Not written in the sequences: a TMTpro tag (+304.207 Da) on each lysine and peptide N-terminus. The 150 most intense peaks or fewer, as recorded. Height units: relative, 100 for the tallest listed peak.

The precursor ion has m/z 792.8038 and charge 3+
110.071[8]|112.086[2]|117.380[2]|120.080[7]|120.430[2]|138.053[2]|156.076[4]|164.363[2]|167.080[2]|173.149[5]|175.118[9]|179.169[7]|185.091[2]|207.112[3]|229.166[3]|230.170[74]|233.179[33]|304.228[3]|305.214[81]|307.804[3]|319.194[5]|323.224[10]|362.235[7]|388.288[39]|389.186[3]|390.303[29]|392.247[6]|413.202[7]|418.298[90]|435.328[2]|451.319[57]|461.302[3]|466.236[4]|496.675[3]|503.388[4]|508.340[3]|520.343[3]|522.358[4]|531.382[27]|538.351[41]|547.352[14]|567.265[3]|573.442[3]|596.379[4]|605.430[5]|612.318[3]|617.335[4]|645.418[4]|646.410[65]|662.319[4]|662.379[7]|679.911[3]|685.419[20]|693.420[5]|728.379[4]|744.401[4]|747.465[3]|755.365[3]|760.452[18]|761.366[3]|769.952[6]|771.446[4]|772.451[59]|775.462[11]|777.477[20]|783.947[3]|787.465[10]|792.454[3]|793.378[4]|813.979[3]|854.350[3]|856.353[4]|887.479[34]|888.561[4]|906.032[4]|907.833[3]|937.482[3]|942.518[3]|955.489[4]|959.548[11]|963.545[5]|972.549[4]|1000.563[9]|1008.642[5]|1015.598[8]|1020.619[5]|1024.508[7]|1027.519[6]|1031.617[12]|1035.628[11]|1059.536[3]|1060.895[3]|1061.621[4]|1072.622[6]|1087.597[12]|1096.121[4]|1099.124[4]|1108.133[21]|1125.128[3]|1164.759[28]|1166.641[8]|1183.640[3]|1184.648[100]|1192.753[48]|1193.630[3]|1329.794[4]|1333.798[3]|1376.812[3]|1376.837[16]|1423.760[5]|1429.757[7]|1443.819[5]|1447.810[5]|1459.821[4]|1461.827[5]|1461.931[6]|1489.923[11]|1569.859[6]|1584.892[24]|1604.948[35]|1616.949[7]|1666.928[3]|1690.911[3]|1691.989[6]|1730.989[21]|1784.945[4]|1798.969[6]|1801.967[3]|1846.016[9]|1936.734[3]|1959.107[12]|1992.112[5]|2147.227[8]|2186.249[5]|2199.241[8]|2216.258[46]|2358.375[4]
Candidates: {"IIDNKPSIDSFSK": 0.99}
Modifications: only the fixed ones
Chemical formula: C89[13C]21H181N19[15N]6O31
Mass error: +0.6 ppm
Cleavages seen: 12 of 12
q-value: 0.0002
Protein: ATP-dependent translocase ABCB1 (Abcb1a, P21447)
Order not shown by the fragments: none
Labelled peaks: 451.319 y1+ | 538.351 y2+ | 685.419 y3+ | 772.451 y4+ | 887.479 y5+ | 1000.563 y6+ | 1087.597 y7+ | 1184.648 y8+ | 1616.949 y9+ | 1730.989 y10+ | 1846.016 y11+ | 1959.107 y12+ | 418.298 b1+ | 531.382 b2+ | 646.410 b3+ | 760.452 b4+ | 1192.753 b5+ | 1376.837 b7+ | 1489.923 b8+ | 1604.948 b9+ | 1691.989 b10+ | 963.545 b12++ | 520.343 y2-H2O+ | 1166.641 y8-H2O+ | 679.911 b7-H2O++ | 390.303 a1+ | 503.388 a2+ | 1164.759 a5+ | 1461.931 a8+ | 167.080 PS-H2O internal | 185.091 PS internal | 413.202 PSID internal | 547.352 NK internal | 662.379 DNK internal | 775.462 IDNK internal | 120.080 immonium F | 305.214 tag ion

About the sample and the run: Sample species: Mus musculus. Sample conditions: strain: C57BL/6J; genotype: wild type; mixed in run: ages 6, 15, 24 and 30 months. Protease: trypsin. Instrument | Orbitrap Fusion Lumos.